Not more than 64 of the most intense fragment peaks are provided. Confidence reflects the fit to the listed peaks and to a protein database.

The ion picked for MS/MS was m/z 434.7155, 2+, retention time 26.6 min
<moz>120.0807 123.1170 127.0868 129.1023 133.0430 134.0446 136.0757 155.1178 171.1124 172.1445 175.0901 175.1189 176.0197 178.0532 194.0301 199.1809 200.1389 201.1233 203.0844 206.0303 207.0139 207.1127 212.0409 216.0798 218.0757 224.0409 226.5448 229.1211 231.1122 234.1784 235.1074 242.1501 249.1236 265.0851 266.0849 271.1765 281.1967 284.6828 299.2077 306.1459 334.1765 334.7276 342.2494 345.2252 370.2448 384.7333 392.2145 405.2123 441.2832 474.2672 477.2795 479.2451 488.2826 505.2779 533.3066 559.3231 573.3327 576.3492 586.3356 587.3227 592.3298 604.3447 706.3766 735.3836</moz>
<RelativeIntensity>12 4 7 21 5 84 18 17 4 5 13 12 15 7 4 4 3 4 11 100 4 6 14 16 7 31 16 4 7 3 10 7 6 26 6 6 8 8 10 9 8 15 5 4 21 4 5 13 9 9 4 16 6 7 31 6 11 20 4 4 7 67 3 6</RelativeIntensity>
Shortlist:
1. KAVAYAMD - 0.99
Precursor mass error: +0.5 ppm; Bond coverage: 6 of 7; Source protein: ABC-type dipeptide transport system, periplasmic component (Ferpe_1837, H9UEE5); Species: Fervidobacterium pennivorans; Measured neutral mass: 867.416 Da; Specificity: one end was not made by the enzyme; Stretches of unproven order: K1-A2
Interpreted peaks:
134.0446: y1
136.0757: imm Y
172.1445: a2
200.1389: b2
242.1501: internal AVA
265.0851: y2
281.1967: b3-H2O
299.2077: b3
306.1459: internal AYA
334.1765: internal VAY
342.2494: a4
370.2448: b4
405.2123: internal AVAY
533.3066: b5
576.3492: a6
586.3356: b6-H2O
587.3227: b6-NH3
604.3447: b6
735.3836: b7

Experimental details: The specimen is from Fervidobacterium pennivorans DSM 9078. Sample conditions: strain: DSM 9078; genome: CP003260. Peptides were generated by digestion with trypsin. Note that the instrument was Orbitrap Exploris 480.